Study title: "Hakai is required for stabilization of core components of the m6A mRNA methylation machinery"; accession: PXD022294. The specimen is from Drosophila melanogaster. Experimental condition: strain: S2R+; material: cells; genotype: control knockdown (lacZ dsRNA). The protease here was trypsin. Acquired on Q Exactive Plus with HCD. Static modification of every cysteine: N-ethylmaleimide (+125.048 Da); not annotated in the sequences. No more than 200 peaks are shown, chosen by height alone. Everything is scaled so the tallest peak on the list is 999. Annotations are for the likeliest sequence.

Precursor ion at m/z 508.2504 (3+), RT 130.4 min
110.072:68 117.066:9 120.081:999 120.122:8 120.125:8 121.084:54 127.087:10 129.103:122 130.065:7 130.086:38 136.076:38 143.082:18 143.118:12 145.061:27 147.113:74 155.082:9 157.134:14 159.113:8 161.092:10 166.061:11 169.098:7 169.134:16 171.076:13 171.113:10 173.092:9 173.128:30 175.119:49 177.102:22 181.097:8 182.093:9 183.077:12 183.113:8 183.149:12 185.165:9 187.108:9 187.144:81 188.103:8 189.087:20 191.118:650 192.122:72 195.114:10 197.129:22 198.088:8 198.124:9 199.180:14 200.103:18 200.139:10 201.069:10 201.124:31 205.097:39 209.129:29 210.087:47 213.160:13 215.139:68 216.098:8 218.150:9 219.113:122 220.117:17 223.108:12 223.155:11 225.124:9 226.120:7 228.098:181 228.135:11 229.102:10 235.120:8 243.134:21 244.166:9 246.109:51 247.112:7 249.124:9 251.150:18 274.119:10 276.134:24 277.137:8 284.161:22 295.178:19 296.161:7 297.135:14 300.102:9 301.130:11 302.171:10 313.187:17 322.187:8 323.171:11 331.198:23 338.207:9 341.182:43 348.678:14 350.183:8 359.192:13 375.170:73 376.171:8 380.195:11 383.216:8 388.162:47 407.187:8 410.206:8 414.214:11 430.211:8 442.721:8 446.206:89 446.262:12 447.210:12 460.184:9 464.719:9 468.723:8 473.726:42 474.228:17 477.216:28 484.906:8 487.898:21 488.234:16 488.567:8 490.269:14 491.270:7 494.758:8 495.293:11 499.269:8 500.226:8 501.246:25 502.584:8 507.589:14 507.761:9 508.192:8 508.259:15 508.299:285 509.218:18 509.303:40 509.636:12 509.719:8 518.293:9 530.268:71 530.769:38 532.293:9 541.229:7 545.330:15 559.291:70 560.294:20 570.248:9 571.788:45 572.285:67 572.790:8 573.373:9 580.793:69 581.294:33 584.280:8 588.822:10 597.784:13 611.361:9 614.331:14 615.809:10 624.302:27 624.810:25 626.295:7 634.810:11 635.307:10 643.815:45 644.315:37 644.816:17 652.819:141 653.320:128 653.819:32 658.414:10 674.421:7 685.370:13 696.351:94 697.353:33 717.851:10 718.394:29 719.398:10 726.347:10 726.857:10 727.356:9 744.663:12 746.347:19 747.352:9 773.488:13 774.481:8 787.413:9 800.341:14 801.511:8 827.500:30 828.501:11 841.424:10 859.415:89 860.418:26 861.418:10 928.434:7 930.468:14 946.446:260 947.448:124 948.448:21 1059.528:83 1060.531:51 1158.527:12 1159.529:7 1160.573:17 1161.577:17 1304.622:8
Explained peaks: 147.113 -> y1 | 375.170 -> y2 | 446.206 -> y3 | 559.291 -> y4 | 696.351 -> y5 | 348.678 -> y5 2+ | 859.415 -> y6 | 430.211 -> y6 2+ | 946.446 -> y7 | 473.726 -> y7 2+ | 1059.528 -> y8 | 530.268 -> y8 2+ | 1160.573 -> y9 | 580.793 -> y9 2+ | 624.302 -> y10 2+ | 1304.622 -> y11 | 652.819 -> y11 2+ | 726.347 -> y12 2+ | 219.113 -> b2 | 276.134 -> b3 | 129.103 -> y1-H2O | 130.086 -> y1-NH3 | 928.434 -> y7-H2O | 464.719 -> y7-H2O 2+ | 571.788 -> y9-H2O 2+ | 572.285 -> y9-NH3 2+ | 643.815 -> y11-H2O 2+ | 191.118 -> a2 | 117.066 -> int GS-CO | 145.061 -> int GS | 161.092 -> int ST-CO | 171.076 -> int ST-H2O | 173.128 -> int LS-CO | 177.102 -> int FG-CO | 183.113 -> int LS-H2O | 187.144 -> int TL-CO | 189.087 -> int ST | 197.129 -> int TL-H2O | 201.124 -> int LS | 205.097 -> int FG | 215.139 -> int TL | 223.155 -> int HI-CO | 228.098 -> int GST-H2O | 246.109 -> int GST | 251.150 -> int HI | 284.161 -> int STL-H2O | 300.102 -> int AC | 301.130 -> int YH | 302.171 -> int STL | 322.187 -> int HIA | 359.192 -> int GSTL | 388.162 -> int SYH | 414.214 -> int YHI | 501.246 -> int LSYH | 110.072 -> imm. H | 120.081 -> imm. F | 136.076 -> imm. Y | 121.084 -> imm. F isotope | 192.122 -> a2 isotope | 220.117 -> b2 isotope | 229.102 -> int GST-H2O isotope | 247.112 -> int GST isotope | 277.137 -> b3 isotope | 376.171 -> y2 isotope | 447.210 -> y3 isotope | 474.228 -> y7 2+ isotope | 530.769 -> y8 2+ isotope | 560.294 -> y4 isotope | 572.790 -> y9-NH3 2+ isotope | 581.294 -> y9 2+ isotope | 644.315 -> y11-H2O 2+ isotope | 644.816 -> y11-H2O 2+ 2nd isotope | 653.320 -> y11 2+ isotope | 653.819 -> y11 2+ 2nd isotope | 697.353 -> y5 isotope | 860.418 -> y6 isotope | 861.418 -> y6 2nd isotope | 947.448 -> y7 isotope | 948.448 -> y7 2nd isotope | 1060.531 -> y8 isotope | 1161.577 -> y9 isotope
Candidates:
  AFGSTLSYHIACK	near certain
Mods: only the fixed ones; Chemical formula: C69H103N17O20S; Share of listed intensity explained: 74%; Bonds covered: 12 of 12; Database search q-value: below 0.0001; Measured neutral mass: 1521.729 Da; Order not shown by the fragments: none